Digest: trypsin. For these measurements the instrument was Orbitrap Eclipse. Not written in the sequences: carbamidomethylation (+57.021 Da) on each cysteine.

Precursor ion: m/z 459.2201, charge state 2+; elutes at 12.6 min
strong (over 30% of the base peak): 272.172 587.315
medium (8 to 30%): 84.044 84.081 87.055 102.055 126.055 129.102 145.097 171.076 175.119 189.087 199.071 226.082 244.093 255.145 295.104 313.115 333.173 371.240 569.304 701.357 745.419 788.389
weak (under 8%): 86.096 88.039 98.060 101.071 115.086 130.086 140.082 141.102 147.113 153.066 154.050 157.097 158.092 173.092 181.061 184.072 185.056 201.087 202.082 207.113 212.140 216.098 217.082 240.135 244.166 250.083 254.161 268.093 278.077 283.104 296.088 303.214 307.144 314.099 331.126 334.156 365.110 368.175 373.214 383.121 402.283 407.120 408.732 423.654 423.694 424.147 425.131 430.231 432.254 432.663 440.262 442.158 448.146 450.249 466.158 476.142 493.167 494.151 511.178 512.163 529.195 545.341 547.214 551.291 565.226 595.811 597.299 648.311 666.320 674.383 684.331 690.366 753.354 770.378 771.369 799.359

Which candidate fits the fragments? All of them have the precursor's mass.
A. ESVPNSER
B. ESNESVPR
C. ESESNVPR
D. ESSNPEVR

Best fit: B

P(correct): 99%
Explained peaks: 175.119 -> y1; 272.172 -> y2; 371.240 -> y3; 587.315 -> y5; 701.357 -> y6; 788.389 -> y7; 217.082 -> b2; 331.126 -> b3; 158.092 -> y1-17; 254.161 -> y2-18; 255.145 -> y2-17; 440.262 -> y4-18; 569.304 -> y5-18; 684.331 -> y6-17; 770.378 -> y7-18; 771.369 -> y7-17; 199.071 -> b2-18; 313.115 -> b3-18; 314.099 -> b3-17; 442.158 -> b4-18; 102.055 -> a1; 189.087 -> a2; 184.072 -> internal SN-18; 202.082 -> internal SN; 216.098 -> internal NE-28; 226.082 -> internal NE-18; 244.093 -> internal NE; 84.044 -> immonium E-18; 87.055 -> immonium N
Further peaks fit a co-eluting peptide: TAAELEKR (2+), giving 173.092 -> b2; 303.214 -> y2; 432.254 -> y3; 545.341 -> y4; 674.383 -> y5; 745.419 -> y6